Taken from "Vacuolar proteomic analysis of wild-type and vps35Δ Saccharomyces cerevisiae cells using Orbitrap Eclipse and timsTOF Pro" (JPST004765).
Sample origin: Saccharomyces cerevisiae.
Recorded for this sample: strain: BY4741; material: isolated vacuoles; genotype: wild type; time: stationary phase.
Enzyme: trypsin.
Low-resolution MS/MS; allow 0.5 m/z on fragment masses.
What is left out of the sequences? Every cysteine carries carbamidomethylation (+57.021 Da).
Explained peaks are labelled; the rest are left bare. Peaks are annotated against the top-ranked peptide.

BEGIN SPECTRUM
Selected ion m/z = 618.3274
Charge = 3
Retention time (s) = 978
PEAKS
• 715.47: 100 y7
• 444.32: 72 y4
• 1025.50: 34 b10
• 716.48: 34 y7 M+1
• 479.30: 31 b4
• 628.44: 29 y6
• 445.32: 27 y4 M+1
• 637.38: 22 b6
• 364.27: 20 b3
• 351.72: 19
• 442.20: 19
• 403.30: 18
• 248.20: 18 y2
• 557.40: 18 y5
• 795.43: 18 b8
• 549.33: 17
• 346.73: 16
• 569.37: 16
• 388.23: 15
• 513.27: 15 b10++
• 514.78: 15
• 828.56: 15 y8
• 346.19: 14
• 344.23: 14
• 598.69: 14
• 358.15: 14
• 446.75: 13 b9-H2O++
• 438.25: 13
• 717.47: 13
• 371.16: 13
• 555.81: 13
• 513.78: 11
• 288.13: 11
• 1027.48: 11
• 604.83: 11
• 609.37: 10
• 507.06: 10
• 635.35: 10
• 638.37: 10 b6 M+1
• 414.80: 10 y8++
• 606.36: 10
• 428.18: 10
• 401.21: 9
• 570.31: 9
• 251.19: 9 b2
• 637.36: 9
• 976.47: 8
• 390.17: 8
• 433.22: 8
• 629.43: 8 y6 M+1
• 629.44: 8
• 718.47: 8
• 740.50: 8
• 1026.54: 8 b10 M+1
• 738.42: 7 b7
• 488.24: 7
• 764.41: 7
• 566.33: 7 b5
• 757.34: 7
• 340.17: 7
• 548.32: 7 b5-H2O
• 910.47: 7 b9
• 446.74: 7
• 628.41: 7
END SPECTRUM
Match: HLIDSATGDDISALPVTK
How sure: 99%
Elemental formula: C80H133N21O29 | Error: +1.4 ppm | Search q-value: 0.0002 | Organism: Saccharomyces cerevisiae